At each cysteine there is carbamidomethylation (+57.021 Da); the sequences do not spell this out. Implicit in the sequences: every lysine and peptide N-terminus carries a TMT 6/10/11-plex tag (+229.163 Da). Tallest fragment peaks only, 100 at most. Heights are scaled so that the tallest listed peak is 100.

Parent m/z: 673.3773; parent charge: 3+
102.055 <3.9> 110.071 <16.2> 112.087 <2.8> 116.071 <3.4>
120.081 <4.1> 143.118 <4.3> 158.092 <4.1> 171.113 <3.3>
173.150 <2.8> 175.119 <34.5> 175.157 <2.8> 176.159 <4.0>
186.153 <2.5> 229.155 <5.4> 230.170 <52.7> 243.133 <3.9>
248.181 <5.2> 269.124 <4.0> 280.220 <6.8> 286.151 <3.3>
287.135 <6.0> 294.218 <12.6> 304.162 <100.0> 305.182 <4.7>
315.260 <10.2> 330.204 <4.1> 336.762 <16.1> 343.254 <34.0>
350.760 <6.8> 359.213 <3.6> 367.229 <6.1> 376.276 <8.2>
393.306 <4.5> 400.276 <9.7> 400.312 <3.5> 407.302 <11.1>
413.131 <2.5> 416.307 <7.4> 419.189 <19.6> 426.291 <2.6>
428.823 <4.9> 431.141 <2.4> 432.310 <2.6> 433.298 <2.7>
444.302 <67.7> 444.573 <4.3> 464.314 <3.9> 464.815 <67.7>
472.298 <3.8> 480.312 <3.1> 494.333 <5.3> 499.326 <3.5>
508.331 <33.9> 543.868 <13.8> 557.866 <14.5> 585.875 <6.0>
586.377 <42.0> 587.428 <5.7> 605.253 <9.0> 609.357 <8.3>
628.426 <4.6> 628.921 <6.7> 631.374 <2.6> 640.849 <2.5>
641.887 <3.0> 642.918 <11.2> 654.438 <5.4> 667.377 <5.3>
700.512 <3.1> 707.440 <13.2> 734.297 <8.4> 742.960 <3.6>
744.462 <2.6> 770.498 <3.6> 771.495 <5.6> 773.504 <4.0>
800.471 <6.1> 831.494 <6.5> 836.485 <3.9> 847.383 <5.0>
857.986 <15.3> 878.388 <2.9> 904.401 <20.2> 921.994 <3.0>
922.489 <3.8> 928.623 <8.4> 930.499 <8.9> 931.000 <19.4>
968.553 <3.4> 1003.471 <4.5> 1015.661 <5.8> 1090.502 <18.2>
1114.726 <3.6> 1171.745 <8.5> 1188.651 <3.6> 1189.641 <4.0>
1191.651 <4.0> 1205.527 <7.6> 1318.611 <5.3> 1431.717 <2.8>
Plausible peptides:
  KILDSVGIEADDER 99%
Elemental formula: C81[13C]8H150N20[15N]2O30
Calculated mass: 2017.1097 Da
Backbone bonds with an ion: 13 of 13
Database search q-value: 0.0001
Neutral mass: 2017.110 Da
Order not shown by the fragments: none
Peak assignments:
y1 175.119
y2 304.162
y3 419.189
y5 605.253
y6 734.297
y7 847.383
y8 904.401
y9 1003.471
y10 1090.502
y11 1205.527
y12 1318.611
b1 587.428
b1^2 294.218
b2 700.512
b2^2 350.760
b3^2 407.302
b4 928.623
b4^2 464.815
b5 1015.661
b5^2 508.331
b6 1114.726
b6^2 557.866
b7 1171.745
b7^2 586.377
b8^2 642.918
b9^2 707.440
b10^2 742.960
b11^2 800.471
b12^2 857.986
y1-NH3 158.092
y2-H2O 286.151
y2-NH3 287.135
b5-H2O^2 499.326
p-H2O^3 667.377
int. GI-CO 143.118
int. GI 171.113
int. IE 243.133
int. EADD 431.141
imm(E) 102.055
imm(R-NH3) 112.087
tag ion 230.170

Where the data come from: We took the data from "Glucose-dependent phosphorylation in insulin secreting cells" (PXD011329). The biological source of the sample is Rattus norvegicus. Sample details: strain: INS-1E; material: cell lysate; medium: Krebs-Ringer bicarbonate HEPES buffer; multiplexed conditions: high glucose 16.7 mM and low glucose 2.5 mM at 5, 30 and 60 min. Peptides were produced with trypsin as the protease. Acquisition was done on LTQ Orbitrap Elite.